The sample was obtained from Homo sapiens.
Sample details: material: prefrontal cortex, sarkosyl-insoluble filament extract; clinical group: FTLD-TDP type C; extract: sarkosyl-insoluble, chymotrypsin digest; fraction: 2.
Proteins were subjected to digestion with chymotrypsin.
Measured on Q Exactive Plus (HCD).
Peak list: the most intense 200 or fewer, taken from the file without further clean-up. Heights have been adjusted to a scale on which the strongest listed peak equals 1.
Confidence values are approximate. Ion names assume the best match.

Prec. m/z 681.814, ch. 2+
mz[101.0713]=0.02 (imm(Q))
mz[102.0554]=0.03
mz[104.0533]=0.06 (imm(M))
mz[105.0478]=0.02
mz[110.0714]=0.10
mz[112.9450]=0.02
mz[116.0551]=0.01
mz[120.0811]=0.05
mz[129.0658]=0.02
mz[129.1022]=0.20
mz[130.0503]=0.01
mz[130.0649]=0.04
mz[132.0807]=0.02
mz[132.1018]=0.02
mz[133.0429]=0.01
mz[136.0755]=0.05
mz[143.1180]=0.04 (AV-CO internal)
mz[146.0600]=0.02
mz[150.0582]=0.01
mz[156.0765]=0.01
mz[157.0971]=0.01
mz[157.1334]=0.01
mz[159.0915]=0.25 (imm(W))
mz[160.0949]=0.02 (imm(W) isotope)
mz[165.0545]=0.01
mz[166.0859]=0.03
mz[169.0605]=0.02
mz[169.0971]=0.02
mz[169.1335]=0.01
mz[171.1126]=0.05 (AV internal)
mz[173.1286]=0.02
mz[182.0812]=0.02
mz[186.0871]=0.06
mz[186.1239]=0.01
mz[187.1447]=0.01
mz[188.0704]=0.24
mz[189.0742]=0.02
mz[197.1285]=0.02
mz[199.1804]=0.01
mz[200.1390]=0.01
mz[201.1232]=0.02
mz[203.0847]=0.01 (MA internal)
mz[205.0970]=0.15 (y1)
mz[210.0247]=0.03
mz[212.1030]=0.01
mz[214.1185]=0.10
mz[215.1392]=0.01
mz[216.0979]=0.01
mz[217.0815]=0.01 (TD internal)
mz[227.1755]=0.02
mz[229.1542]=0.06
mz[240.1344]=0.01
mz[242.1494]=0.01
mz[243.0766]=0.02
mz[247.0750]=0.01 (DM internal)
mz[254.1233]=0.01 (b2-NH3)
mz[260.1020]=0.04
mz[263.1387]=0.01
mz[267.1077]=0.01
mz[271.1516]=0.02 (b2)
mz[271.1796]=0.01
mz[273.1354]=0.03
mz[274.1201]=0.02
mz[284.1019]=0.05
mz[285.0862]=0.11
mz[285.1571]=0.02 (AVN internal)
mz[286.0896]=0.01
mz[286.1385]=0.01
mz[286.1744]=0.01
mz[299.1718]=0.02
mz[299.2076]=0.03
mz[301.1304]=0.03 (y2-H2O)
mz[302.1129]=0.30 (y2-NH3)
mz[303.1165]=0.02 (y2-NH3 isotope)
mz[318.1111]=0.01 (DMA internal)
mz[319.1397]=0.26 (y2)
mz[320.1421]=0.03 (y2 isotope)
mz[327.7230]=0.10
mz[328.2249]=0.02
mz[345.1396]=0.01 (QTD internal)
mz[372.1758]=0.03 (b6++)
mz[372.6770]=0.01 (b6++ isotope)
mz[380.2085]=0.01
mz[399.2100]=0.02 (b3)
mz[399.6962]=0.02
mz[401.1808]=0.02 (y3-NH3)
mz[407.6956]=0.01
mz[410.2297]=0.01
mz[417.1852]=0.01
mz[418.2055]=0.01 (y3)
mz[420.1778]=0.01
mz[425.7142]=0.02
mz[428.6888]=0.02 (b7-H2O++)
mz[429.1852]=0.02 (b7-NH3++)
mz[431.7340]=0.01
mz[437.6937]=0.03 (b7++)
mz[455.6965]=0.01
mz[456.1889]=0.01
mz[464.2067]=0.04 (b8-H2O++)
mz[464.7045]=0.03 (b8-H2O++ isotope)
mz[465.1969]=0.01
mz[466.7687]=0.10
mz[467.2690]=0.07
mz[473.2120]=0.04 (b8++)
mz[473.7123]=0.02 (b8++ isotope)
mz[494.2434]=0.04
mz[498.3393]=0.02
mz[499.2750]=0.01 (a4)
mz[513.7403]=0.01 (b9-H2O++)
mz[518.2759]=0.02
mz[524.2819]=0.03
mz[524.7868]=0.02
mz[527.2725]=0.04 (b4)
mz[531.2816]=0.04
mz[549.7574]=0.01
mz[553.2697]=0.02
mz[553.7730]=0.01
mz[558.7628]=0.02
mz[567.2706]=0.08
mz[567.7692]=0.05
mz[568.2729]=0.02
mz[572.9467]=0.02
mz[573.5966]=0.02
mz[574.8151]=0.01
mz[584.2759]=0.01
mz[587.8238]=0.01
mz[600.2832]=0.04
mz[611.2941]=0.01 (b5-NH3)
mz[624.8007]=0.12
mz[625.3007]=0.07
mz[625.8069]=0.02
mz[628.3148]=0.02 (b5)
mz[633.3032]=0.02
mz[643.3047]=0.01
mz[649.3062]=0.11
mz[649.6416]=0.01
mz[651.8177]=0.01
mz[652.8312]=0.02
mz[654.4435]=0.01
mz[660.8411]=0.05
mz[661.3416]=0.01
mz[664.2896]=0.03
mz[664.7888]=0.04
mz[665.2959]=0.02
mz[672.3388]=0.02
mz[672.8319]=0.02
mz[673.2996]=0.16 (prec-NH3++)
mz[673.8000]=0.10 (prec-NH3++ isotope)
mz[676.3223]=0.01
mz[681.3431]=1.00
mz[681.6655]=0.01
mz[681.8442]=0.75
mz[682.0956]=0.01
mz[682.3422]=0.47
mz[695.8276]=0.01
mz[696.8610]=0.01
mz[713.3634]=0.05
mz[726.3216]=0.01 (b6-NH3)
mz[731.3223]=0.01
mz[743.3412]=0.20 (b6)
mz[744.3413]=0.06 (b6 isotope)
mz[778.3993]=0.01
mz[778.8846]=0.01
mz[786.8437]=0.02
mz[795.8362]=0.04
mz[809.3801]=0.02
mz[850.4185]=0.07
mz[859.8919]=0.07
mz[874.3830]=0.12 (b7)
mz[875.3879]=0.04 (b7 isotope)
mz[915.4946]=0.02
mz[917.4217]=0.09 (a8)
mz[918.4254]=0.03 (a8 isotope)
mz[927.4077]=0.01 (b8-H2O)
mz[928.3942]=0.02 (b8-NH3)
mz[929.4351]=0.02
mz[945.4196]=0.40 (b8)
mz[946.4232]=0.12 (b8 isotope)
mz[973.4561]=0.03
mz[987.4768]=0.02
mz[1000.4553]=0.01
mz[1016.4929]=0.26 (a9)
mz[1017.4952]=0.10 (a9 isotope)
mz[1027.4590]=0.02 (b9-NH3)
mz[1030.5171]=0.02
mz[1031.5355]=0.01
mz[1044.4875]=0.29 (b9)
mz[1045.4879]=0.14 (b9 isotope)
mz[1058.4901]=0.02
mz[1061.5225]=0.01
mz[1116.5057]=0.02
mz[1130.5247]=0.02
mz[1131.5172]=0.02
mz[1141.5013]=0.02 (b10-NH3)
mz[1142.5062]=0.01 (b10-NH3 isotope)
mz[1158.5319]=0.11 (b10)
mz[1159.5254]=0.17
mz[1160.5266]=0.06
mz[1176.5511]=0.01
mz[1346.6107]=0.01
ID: NRQQTDMAVNW [99%]
Modifications: none
Calculated mass: 1361.6146 Da
Cleavages seen: 9 of 10
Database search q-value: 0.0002
Taxon: Homo sapiens
Neutral mass: 1361.613 Da
Order taken from the database: N1-R2
Probably co-isolated: VGGIKEDTEEHHLRDYF (3+, m/z 682.33): b2 157.0971, y1 166.0859, b3 214.1185, y5 713.3634, y6 850.4185, y7 987.4768, y10 1346.6107